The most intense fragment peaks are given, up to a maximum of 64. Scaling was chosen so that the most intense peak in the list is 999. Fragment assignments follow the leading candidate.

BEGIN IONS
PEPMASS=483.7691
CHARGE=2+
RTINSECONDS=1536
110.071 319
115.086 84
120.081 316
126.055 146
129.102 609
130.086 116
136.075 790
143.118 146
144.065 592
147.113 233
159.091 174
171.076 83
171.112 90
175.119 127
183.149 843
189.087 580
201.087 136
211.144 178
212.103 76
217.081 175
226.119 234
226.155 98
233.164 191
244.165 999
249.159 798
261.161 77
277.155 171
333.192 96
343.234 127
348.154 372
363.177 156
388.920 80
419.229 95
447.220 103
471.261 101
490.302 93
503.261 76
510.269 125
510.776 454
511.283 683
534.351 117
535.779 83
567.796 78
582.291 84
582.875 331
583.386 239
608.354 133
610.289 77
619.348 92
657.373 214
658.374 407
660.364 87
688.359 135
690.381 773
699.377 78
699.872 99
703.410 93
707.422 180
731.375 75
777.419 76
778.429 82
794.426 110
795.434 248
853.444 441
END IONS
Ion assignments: 147.113 [y(1) +K] | 244.165 [y(2) +P] | 343.234 [y(3) +V] | 490.302 [y(4) +F] | 619.348 [y(5) +E] | 690.381 [y(6) +A] | 853.444 [y(7) +Y] | 277.155 [b(2) +IY] | 129.102 [y(1)-18] | 130.086 [y(1)-17] | 226.155 [y(2)-18] | 249.159 [a(2)] | 348.154 [AEF internal] | 447.220 [AEFV internal] | 120.081 [imm F] | 136.075 [imm Y]
Leading candidate: IYAEFVPK
Confidence in the match: 0.99
Lower-ranked matches: none
Mass error: +1.5 ppm
Matched intensity: 40%
Protein: Organic solvent tolerance-like N-terminal domain-containing protein (Amuc_0678, B2UPY0)
Residues: 178-185
Species: Akkermansia muciniphila
Observed mass: 965.524 Da
Stretches of unproven order: none

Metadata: Species sampled: Akkermansia muciniphila ATCC BAA-835. Experimental condition: strain: MucT (ATCC BAA-835); material: cells; medium: basal medium; treatment: vehicle control; time: 21 h. Enzyme: trypsin. Data were collected with HCD fragmentation on Orbitrap Exploris 480.